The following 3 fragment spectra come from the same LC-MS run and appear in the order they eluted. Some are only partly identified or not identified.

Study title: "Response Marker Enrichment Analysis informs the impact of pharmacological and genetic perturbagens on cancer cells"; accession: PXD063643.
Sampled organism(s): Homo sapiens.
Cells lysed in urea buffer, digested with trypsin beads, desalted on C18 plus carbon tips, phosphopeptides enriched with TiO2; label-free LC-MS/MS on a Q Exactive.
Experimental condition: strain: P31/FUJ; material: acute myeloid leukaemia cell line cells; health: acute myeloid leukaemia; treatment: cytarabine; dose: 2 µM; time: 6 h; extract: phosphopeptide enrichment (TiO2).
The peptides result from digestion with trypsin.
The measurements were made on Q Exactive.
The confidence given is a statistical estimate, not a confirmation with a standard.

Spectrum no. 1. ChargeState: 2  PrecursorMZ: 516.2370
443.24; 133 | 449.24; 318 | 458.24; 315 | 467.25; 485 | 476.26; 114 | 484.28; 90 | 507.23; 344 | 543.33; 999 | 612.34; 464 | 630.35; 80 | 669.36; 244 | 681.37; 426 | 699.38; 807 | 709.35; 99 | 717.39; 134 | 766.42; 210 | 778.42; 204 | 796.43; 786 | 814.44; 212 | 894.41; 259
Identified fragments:
ion	m/z
y5	543.33
y8 +PSS(+79.97)	894.41
y6-H3PO4	612.34
y7-H3PO4	699.38
y8-H3PO4	796.43
parent-H3PO4++	467.25
parent-H2O++	507.23
Top candidate: HPSS(+79.97)PSALR (tentative, 60%); alternatively HPS(+79.97)SPSALR (speculative, 30%)
The doubt is over which residue is modified.

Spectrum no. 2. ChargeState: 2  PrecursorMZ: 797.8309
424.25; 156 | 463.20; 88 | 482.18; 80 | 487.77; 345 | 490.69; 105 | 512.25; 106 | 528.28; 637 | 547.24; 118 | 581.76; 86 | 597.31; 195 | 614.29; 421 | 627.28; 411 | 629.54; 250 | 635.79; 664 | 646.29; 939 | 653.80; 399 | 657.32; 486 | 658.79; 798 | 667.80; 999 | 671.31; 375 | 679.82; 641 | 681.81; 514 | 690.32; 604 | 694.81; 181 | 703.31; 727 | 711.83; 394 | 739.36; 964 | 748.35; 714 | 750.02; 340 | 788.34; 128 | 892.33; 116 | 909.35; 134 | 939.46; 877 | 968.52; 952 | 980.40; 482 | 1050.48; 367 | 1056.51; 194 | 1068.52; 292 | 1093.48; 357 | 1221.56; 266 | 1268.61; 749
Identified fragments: -
Top candidate: unidentified

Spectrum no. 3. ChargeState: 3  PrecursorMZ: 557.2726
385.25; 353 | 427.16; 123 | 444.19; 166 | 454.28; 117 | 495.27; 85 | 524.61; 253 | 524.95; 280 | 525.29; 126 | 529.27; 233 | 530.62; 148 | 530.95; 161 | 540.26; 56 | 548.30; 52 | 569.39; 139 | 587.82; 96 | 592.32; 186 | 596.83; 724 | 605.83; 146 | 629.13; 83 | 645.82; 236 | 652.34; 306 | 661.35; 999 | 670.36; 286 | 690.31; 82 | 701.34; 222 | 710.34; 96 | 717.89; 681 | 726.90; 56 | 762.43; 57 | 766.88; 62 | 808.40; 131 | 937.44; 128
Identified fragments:
ion	m/z
y3 +PIR	385.25
y11++	645.82
y12++ +E	710.34
y13++ +I	766.88
y4-H3PO4	454.28
y10-H3PO4++	548.30
y11-H3PO4++	596.83
y12-H3PO4++	661.35
y12-H2O++	701.34
y13-H3PO4++	717.89
parent-H3PO4+++	524.61
parent-H3PO4+++ 13C	524.95
Top candidate: HIEPELAGRDS(+79.97)PIR (good, 90%)